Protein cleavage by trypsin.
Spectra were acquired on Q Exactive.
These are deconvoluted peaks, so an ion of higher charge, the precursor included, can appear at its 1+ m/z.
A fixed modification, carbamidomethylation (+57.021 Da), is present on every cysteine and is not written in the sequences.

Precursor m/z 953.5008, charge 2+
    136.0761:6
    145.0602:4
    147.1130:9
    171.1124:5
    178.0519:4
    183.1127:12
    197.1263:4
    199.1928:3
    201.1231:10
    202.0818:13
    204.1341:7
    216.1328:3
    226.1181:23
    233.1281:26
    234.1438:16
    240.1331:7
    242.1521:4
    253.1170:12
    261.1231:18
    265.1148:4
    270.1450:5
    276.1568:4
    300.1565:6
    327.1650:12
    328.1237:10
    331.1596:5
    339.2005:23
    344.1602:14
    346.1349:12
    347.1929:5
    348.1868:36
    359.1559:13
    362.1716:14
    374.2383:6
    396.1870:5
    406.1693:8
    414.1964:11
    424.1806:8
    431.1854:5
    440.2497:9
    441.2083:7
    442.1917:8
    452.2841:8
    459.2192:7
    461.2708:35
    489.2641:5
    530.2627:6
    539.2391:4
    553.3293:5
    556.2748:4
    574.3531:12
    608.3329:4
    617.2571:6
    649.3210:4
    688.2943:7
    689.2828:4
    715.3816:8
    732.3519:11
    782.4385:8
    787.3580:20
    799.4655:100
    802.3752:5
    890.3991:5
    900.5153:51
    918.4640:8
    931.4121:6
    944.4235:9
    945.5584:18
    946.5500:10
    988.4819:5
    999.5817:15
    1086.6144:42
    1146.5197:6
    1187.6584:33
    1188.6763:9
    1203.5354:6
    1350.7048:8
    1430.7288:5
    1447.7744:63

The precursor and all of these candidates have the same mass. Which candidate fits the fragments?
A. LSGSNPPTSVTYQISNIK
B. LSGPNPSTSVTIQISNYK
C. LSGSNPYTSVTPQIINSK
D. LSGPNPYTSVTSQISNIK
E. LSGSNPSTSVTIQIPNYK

Choose C, LSGSNPYTSVTPQIINSK. Matching the b and y ions to the spectrum gives 9 for A, 2 for B, 14 for C, 5 for D and 6 for E.

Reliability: secure
Peak annotations: 136.0761 Y immonium, 145.0602 int. SG, 147.1130 y1, 183.1127 b2-H2O, 201.1231 b2, 202.0818 int. SN, 216.1328 y2-H2O, 226.1181 int. PQ, 233.1281 int. PY-CO, 234.1438 y2, 240.1331 b3-H2O, 261.1231 int. PY, 327.1650 b4-H2O, 331.1596 y3-NH3, 339.2005 int. PQI, 344.1602 int. PYT-H2O, 346.1349 int. SGSN, 348.1868 y3, 362.1716 int. PYT, 440.2497 int. TPQI, 441.2083 b5-H2O, 442.1917 b5-NH3, 452.2841 int. PQII, 459.2192 b5, 461.2708 y4, 539.2391 b6-NH3, 556.2748 b6, 574.3531 y5, 649.3210 int. PYTSVT, 715.3816 y13-H2O^2, 782.4385 y7-NH3, 799.4655 y7, 802.3752 b8-H2O, 900.5153 y8, 999.5817 y9, 1086.6144 y10, 1187.6584 y11, 1447.7744 y13